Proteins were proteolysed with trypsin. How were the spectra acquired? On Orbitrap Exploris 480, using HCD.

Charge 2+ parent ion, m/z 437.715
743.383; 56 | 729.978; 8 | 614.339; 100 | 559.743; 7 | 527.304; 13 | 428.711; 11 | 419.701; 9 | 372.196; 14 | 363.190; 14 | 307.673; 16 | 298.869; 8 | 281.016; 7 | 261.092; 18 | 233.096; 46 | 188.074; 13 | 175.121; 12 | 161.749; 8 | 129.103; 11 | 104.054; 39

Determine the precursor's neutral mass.
873.415 Da, i.e. (m/z − 1.00728) × 2.

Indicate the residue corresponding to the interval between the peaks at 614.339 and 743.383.
Taking the difference yields 129.044, in agreement with glutamate (E), residue mass 129.043.

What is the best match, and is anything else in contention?
MESSHKR
Assignment confidence: strong

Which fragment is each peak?
  614.339 y5
  743.383 y6
  233.096 a2
  104.054 imm. M
  261.092 b2
  307.673 y5^2+
  363.190 y6-H2O^2+
  372.196 y6^2+
  527.304 y4
  175.121 y1
  428.711 prec-H2O^2+

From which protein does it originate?
Rhodanese-like domain protein (DVU_1973, Q72AL9, Nitratidesulfovibrio vulgaris), residues 166 to 172.